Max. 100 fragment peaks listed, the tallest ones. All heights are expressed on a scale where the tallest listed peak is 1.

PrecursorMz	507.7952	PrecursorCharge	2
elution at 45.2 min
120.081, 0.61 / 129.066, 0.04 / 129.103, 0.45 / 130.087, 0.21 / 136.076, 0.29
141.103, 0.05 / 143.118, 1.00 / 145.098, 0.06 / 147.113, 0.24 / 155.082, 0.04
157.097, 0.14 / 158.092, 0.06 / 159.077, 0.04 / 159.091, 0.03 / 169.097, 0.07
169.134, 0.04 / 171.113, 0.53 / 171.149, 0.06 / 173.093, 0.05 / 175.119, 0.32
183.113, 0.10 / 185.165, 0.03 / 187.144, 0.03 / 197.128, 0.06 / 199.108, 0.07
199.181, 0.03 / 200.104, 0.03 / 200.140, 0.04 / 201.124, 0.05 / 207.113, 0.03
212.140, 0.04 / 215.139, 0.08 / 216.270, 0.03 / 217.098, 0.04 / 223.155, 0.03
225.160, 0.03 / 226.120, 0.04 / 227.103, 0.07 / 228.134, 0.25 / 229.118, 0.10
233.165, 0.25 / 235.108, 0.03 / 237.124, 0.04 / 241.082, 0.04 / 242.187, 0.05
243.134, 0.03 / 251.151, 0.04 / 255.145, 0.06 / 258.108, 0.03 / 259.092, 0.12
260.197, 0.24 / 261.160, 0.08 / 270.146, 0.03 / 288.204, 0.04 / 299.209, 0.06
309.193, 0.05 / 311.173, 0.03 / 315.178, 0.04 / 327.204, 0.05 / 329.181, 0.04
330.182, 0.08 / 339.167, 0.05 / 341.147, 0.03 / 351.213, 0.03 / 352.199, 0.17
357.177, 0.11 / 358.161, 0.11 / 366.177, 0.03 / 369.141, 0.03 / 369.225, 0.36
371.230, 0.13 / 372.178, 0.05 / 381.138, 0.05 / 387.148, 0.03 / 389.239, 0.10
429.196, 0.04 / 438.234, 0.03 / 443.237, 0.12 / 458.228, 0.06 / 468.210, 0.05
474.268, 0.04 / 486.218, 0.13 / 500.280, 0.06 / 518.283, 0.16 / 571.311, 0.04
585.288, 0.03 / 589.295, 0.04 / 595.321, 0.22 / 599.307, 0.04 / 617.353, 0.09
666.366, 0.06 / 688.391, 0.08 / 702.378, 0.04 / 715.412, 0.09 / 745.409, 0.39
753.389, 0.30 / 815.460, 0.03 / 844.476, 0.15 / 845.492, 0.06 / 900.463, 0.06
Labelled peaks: {"147.11": "y1 +K", "260.20": "y2 +L", "389.24": "y3 +E", "518.28": "y4 +E", "617.35": "y5 +V", "688.39": "y6 +A", "745.41": "y7 +G", "844.48": "y8 +V", "171.11": "b2 +AV", "327.20": "b4 +VG", "129.10": "y1-H2O", "130.09": "y1-NH3", "371.23": "y3-H2O", "309.19": "b4-H2O", "143.12": "a2", "242.19": "a3", "299.21": "a4", "228.13": "internal VGA", "357.18": "internal GAVE", "358.16": "internal VEE", "372.18": "internal EEL", "429.20": "internal AVEE"}
Candidate sequences:
1. AVVGAVEELK [confident, 99%]
PTMs: none
Calculated mass: 1013.5757 Da
Explained intensity: 43%
Cleavages seen: 8 of 9
From protein: Chaperonin GroEL (groEL, B4EXE2)
Residues: 123-132
Observed mass: 1013.576 Da

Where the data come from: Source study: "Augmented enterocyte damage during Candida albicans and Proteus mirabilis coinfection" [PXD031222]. Organisms in this study: Candida albicans and Proteus mirabilis HI4320. Sample conditions: strain: HI4320; medium: KBM cell culture medium; treatment: none (unconditioned medium); time: 5 h. Proteolysis: trypsin. Instrument: Q Exactive HF.